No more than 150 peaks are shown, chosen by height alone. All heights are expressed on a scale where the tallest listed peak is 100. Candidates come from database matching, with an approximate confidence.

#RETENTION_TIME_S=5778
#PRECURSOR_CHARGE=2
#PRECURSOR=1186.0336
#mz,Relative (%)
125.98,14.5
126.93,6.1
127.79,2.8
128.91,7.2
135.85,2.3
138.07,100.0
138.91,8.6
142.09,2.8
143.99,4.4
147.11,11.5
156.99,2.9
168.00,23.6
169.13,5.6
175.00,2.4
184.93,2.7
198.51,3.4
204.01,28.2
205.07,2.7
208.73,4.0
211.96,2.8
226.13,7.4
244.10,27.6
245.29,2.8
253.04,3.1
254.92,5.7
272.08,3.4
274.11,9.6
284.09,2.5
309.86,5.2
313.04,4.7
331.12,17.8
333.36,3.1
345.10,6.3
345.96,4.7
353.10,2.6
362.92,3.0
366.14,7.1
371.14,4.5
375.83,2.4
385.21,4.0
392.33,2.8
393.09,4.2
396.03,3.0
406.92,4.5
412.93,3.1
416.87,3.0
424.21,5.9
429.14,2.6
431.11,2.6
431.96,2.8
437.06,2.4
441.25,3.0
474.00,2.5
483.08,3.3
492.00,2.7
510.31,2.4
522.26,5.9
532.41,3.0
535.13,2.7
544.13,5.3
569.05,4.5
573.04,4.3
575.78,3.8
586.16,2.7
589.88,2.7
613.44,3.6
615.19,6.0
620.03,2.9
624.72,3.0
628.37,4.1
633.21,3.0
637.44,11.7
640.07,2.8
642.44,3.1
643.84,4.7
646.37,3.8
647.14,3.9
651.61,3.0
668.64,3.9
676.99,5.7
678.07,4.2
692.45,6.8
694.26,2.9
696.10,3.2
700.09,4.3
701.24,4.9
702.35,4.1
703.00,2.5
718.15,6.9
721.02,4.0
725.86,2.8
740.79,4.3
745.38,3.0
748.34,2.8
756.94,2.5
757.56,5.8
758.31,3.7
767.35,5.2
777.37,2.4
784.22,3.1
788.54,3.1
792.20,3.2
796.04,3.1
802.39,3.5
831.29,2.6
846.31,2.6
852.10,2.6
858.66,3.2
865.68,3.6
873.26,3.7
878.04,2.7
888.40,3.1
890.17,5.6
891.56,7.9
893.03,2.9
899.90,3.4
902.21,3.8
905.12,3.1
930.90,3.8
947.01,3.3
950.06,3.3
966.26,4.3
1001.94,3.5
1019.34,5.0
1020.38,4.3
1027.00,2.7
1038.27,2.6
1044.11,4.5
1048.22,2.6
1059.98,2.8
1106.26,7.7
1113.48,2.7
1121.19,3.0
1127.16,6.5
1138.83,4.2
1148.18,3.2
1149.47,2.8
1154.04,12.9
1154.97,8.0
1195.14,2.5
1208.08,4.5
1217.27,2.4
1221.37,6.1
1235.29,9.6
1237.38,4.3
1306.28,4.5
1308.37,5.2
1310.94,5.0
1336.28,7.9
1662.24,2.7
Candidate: DRFGLEGDEESTM(ox)LEESVSPK (0.99)
Mods: oxidation on M13
Formula: C98H155N25O41S
Intensity explained: 13%
Cleavages seen: 9 of 20
Protein match: Talin-2 (TLN2, Q9Y4G6)
Protein positions: 410-430
Taxon: Homo sapiens
Neutral mass: 2370.053 Da
Residues the ladder does not order: D1-R2, F3-E6, G7-D8, E10-S11, T12-M13, L14-E15, E16-V18, S19-P20
Annotation: 147.11: y1 | 244.10: y2 or a2 | 254.92: b2-17 | 272.08: b2 | 331.12: y3 | 646.37: y6 | 701.24: b6-17 | 718.15: b6 | 873.26: b8-17 | 888.40: y8 | 890.17: b8 | 1019.34: b9 | 1235.29: b11

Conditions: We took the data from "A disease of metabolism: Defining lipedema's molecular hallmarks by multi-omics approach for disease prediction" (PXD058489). Species: Homo sapiens. Conditions of this sample: run type: fraction series; material: subcutaneous adipose tissue; fraction: gel slice 1. Enzymatic digestion was performed using trypsin. Recorded on Orbitrap Fusion Lumos. Fragment m/z values are accurate only to about 0.5.